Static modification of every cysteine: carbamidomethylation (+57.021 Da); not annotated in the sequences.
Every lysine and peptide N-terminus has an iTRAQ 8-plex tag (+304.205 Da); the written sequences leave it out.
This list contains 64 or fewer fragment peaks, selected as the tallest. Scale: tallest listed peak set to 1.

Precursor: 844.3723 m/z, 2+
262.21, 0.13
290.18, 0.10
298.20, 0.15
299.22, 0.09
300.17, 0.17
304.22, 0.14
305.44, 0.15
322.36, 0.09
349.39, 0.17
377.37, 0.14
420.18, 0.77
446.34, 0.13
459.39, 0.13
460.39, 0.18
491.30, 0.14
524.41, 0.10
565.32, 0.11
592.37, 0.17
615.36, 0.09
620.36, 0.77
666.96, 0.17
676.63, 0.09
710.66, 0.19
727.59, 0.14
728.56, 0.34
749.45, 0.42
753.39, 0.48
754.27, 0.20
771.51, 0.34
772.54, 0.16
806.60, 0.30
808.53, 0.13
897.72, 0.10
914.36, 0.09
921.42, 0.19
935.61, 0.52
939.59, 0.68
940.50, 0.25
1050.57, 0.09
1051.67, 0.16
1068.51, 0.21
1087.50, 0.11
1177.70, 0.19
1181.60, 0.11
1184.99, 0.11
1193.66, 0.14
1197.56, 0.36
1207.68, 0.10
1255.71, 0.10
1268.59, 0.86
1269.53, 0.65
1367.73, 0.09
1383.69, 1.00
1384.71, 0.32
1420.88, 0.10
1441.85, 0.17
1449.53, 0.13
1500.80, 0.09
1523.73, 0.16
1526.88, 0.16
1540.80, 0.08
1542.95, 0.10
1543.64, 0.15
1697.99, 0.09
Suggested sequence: DAEEGESTTCER
Match probability: 99%
Close rivals: -
PTMs: only the fixed ones; Elemental formula: C58[13C]7H106N19[15N]O30S; Calculated mass: 1686.7310 Da; Explained intensity: 52%; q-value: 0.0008
Marked peaks: {"304.22": "y2", "377.37": "y6++", "420.18": "b1", "446.34": "y3-H2O", "491.30": "b2", "565.32": "y4", "592.37": "a3", "620.36": "b3", "749.45": "b4", "753.39": "y6", "754.27": "y6 isotope", "806.60": "b5", "921.42": "y8-H2O", "935.61": "b6", "939.59": "y8", "940.50": "y8 isotope", "1050.57": "y9-H2O", "1068.51": "y9", "1197.56": "y10", "1268.59": "y11", "1269.53": "y11 isotope"}

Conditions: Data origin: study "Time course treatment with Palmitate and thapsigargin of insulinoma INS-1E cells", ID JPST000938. The sample was obtained from Rattus rattus. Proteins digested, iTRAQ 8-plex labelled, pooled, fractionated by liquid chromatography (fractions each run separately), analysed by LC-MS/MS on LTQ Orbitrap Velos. Conditions of this sample: material: INS-1E insulinoma cells; strain: INS-1E. The peptides result from digestion with trypsin. Peptides were fragmented with CID and the spectra were recorded on LTQ Orbitrap Velos. Fragment masses are of low resolution, good to about 0.5 m/z.